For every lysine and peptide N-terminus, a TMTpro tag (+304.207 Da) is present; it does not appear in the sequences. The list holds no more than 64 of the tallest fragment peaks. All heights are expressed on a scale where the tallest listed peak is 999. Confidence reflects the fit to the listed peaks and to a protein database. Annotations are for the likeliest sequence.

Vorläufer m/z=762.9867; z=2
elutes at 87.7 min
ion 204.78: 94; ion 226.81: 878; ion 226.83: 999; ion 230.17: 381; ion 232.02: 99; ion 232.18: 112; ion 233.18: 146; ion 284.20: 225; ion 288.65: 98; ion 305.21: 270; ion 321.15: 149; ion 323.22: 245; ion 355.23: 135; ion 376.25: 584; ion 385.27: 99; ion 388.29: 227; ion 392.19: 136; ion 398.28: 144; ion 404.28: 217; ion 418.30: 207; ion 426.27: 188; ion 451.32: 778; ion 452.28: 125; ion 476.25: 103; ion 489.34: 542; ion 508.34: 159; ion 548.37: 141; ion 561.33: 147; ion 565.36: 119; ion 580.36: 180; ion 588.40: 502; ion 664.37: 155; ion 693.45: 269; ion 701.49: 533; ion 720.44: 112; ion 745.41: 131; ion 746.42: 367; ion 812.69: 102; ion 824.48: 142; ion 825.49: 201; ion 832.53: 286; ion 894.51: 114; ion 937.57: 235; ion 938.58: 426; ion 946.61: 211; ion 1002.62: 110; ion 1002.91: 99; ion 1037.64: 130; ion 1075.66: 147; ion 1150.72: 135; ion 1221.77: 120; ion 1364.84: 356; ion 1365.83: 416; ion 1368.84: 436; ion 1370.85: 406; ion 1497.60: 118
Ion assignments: y1 +K = 451.32, y2 +E = 580.36, y3 +L = 693.45, y4 +M = 824.48, y5 +L = 937.57, b1 +A = 376.25, b2 +L = 489.34, b3 +V = 588.40, b4 +L = 701.49, b5 +M = 832.53, tag ion = 305.21
Candidate sequences:
#1 ALVLMLEK	99%
Modified residues: only the fixed ones; Elemental formula: C58[13C]14H127N11[15N]4O17S; Calculated monoisotopic mass: 1523.9606 Da; Precursor mass error: -1.2 ppm; Share of listed intensity explained: 30%; Bonds covered: 7 of 7; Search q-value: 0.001; Protein: TIGR04552 family protein (Bd1843, Q6MM05); Location: 62-69; Stretches of unproven order: none

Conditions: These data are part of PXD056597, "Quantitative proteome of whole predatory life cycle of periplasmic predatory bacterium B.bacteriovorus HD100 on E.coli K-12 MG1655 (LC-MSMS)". Sampled organism(s): Bdellovibrio bacteriovorus HD100. The protease here was trypsin. The data come from Orbitrap Fusion Lumos.